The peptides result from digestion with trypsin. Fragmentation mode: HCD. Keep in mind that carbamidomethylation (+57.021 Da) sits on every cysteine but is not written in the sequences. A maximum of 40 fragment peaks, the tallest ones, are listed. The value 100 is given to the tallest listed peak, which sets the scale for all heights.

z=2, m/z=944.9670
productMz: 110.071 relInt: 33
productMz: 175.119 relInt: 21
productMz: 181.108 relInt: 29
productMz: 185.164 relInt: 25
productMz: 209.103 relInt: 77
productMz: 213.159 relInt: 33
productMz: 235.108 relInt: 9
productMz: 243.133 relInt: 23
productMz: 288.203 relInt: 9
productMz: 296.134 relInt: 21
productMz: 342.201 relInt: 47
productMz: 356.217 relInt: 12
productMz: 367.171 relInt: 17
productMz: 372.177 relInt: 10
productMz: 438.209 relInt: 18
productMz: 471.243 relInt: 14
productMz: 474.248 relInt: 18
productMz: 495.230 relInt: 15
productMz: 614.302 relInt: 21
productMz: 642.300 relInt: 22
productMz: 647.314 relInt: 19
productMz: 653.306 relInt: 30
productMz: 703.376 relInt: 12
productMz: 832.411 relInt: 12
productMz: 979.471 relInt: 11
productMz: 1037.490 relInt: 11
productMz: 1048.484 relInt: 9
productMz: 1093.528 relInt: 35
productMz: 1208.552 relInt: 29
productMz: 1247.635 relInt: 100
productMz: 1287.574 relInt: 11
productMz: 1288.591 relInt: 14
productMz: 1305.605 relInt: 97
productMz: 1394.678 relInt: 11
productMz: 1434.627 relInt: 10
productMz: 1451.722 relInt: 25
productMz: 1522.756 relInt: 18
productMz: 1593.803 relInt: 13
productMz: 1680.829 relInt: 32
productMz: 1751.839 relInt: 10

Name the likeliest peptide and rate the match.
VLELEPN[Deamidated]NFEATNELR
Confidence: good

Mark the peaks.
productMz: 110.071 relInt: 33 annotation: ?
productMz: 175.119 relInt: 21 annotation: y1+
productMz: 181.108 relInt: 29 annotation: ?
productMz: 185.164 relInt: 25 annotation: a2+
productMz: 209.103 relInt: 77 annotation: ?
productMz: 213.159 relInt: 33 annotation: b2+
productMz: 235.108 relInt: 9 annotation: ?
productMz: 243.133 relInt: 23 annotation: int(LE)
productMz: 288.203 relInt: 9 annotation: y2+
productMz: 296.134 relInt: 21 annotation: ?
productMz: 342.201 relInt: 47 annotation: b3+
productMz: 356.217 relInt: 12 annotation: int(LEL)
productMz: 367.171 relInt: 17 annotation: ?
productMz: 372.177 relInt: 10 annotation: int(ELE)
productMz: 438.209 relInt: 18 annotation: ?
productMz: 471.243 relInt: 14 annotation: ?
productMz: 474.248 relInt: 18 annotation: ?
productMz: 495.230 relInt: 15 annotation: ?
productMz: 614.302 relInt: 21 annotation: ?
productMz: 642.300 relInt: 22 annotation: ?
productMz: 647.314 relInt: 19 annotation: ?
productMz: 653.306 relInt: 30 annotation: y11++
productMz: 703.376 relInt: 12 annotation: y6+
productMz: 832.411 relInt: 12 annotation: y7+
productMz: 979.471 relInt: 11 annotation: ?
productMz: 1037.490 relInt: 11 annotation: ?
productMz: 1048.484 relInt: 9 annotation: ?
productMz: 1093.528 relInt: 35 annotation: y9+
productMz: 1208.552 relInt: 29 annotation: y10+
productMz: 1247.635 relInt: 100 annotation: ?
productMz: 1287.574 relInt: 11 annotation: ?
productMz: 1288.591 relInt: 14 annotation: ?
productMz: 1305.605 relInt: 97 annotation: y11+
productMz: 1394.678 relInt: 11 annotation: ?
productMz: 1434.627 relInt: 10 annotation: ?
productMz: 1451.722 relInt: 25 annotation: ?
productMz: 1522.756 relInt: 18 annotation: ?
productMz: 1593.803 relInt: 13 annotation: ?
productMz: 1680.829 relInt: 32 annotation: ?
productMz: 1751.839 relInt: 10 annotation: ?

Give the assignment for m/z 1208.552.
m/z 1208.552, ion y10+, the last 10 residues (NNFEATNELR), charge 1+.

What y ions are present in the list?
y1, y2, y6, y7, y9, y10 and y11.

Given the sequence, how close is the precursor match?
Taking 944.9680 as the calculated m/z, the error equals -1.0 ppm.